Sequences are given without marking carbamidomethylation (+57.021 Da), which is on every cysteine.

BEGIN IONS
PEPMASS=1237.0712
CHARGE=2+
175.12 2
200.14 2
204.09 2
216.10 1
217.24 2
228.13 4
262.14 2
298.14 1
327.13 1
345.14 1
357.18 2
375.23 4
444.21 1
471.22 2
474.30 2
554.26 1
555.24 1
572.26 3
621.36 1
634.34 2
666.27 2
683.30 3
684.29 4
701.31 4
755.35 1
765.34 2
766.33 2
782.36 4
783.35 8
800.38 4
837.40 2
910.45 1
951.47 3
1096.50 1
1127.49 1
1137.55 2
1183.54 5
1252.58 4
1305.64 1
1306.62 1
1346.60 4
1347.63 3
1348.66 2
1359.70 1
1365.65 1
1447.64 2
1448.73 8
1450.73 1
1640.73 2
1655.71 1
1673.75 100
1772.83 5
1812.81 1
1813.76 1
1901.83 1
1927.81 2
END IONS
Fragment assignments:
y1 175.12
y4 474.30
y5 634.34
y7 910.45
y9 1096.50
y10 1183.54
y11 1346.60
y12 1447.64
y14 1673.75
y15 1772.83
y16 1901.83
b2 228.13
b3 357.18
b4 471.22
b5 572.26
b6 701.31
b7 800.38
y14-H2O 1655.71
b5-H2O 554.26
b5-NH3 555.24
b6-H2O 683.30
b6-NH3 684.29
b7-H2O 782.36
b7-NH3 783.35
a2 200.14
internal NT 216.10
internal ENT-H2O 327.13
internal ENT 345.14
internal NTEV 444.21
Sequence: NLENTEVPETYSGEFECVLSR 0.90
Precursor mass error: +6.6 ppm; Matched intensity: 75%; Backbone bonds with an ion: 14 of 20; Source protein: Titin isoform X1 (ttn.1, A0AC58GHJ4); Residues: 1700-1720; Precursor neutral mass: 2472.128 Da

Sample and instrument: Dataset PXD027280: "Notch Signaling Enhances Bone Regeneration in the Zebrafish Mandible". Taxon: Danio rerio. Sample conditions: material: regenerating mandible tissue. Digest: trypsin. The measurements were made on Q Exactive HF. Where isotope peaks gave a fragment's charge, it was converted to its singly charged m/z.